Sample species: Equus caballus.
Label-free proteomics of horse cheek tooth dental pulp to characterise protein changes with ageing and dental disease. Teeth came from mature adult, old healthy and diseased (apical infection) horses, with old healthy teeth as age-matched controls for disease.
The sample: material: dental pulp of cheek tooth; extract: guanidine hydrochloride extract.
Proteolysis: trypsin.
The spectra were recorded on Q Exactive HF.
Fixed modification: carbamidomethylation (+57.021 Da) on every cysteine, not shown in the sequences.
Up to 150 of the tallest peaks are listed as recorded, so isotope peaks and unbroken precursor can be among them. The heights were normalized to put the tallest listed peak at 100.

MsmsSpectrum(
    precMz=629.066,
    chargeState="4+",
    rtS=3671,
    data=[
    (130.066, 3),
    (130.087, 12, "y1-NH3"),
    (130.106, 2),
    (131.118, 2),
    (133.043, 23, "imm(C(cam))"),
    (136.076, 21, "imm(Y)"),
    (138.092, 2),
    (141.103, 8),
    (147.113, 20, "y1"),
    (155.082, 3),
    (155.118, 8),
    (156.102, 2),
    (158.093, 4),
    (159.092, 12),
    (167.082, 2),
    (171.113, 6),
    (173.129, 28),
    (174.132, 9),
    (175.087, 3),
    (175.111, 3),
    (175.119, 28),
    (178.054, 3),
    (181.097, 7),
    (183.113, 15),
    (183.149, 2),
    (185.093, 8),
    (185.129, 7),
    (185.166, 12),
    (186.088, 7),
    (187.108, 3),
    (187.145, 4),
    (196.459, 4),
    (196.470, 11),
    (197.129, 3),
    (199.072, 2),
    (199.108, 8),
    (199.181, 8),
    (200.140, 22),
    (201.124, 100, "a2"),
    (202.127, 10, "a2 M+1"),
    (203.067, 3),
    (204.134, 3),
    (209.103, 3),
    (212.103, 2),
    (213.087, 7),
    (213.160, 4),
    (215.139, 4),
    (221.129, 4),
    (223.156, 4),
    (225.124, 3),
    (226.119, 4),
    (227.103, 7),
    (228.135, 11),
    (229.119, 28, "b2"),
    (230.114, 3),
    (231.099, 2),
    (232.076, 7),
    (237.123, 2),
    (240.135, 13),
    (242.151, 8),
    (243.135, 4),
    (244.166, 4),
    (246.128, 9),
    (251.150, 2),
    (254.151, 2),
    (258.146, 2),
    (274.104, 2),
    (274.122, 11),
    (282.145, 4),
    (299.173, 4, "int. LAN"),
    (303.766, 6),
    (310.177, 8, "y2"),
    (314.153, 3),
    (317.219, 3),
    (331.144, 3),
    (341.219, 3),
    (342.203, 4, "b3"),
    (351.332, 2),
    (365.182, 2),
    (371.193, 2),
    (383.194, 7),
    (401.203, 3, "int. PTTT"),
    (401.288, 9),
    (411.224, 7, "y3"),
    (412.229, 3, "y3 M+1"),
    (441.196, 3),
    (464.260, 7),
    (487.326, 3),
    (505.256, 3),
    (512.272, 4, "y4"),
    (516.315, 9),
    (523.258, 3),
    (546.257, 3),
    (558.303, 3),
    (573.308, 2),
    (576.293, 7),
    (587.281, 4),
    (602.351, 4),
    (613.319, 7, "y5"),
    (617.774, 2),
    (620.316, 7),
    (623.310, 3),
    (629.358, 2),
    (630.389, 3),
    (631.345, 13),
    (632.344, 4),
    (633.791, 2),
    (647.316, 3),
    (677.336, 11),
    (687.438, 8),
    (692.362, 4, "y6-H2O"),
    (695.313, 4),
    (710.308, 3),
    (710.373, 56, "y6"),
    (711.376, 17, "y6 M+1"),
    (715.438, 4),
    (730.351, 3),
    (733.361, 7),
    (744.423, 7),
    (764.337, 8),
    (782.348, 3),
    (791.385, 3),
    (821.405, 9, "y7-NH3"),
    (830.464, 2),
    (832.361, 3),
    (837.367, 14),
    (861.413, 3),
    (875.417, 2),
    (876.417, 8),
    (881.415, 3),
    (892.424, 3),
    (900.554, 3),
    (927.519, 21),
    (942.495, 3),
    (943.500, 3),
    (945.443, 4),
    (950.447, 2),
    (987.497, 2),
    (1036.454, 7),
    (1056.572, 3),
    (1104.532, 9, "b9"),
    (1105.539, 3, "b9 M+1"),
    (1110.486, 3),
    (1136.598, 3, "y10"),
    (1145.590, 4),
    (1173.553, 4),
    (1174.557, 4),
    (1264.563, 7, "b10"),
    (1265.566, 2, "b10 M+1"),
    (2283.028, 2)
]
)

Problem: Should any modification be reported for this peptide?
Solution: No, there is none to report.

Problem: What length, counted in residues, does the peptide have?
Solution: Number of residues: 21.

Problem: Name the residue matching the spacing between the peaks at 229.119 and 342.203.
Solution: The separation is 113.084, consistent with leucine or isoleucine (L/I) at residue mass 113.084.

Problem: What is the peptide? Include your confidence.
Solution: DLLFRDDTQCLANLQPTTTYK [confident]
Apparently also in the isolation window: NLIGTYICICGPGYQR, 3+, precursor 628.98. Ions: y1 175.12, b2 228.14, b3 341.22, y5 620.32, y6 677.34, y7 837.37, y8 950.45, y9 1110.49